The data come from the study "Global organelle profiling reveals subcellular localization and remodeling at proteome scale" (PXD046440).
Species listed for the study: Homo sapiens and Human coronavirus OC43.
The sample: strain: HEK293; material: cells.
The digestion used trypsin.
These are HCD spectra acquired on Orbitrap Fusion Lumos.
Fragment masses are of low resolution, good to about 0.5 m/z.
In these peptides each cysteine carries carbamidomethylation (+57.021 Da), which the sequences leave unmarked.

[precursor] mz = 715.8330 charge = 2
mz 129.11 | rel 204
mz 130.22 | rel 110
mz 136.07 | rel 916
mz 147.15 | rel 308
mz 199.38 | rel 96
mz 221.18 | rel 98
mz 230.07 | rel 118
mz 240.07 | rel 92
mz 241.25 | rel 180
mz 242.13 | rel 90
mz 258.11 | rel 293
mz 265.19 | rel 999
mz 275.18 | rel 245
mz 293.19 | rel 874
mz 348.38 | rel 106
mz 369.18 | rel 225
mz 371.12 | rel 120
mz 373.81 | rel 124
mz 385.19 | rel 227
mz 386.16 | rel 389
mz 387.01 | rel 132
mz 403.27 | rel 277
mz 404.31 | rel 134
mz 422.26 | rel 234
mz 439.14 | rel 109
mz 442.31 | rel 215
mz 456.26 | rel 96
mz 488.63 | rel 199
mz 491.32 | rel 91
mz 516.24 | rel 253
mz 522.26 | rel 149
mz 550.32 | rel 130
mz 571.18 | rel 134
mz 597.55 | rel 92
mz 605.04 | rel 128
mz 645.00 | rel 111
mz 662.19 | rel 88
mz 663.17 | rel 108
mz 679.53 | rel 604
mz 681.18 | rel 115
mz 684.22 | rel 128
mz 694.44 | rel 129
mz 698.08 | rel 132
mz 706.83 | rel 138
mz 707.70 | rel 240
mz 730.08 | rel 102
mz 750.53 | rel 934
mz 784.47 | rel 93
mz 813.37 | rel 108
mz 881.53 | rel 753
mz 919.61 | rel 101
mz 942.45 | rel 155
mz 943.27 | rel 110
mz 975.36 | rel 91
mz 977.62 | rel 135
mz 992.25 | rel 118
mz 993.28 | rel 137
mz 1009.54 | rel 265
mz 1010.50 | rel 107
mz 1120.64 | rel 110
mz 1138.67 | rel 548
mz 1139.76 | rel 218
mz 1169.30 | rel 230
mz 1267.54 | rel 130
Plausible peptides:
  YEEQMAYLQQK, probability 0.99
Formula: C63H95N15O21S
Monoisotopic mass: 1429.6548 Da
Precursor error: -2.3 ppm
Protein's organism: Homo sapiens
Order not fixed by the main ion series: Y1-E2
Labelled peaks: y1 at 147.15; y3 at 403.27; y4 at 516.24; y5 at 679.53; y6 at 750.53; y7 at 881.53; y8 at 1009.54; y9 at 1138.67; b2 at 293.19; b3 at 422.26; b4 at 550.32; b5 at 681.18; y9-18 at 1120.64; a2 at 265.19; a4 at 522.26; b2-18 or y2 at 275.18; y10 or b10-17 at 1267.54; p-18(2+) at 706.83; y9 iso1 at 1139.76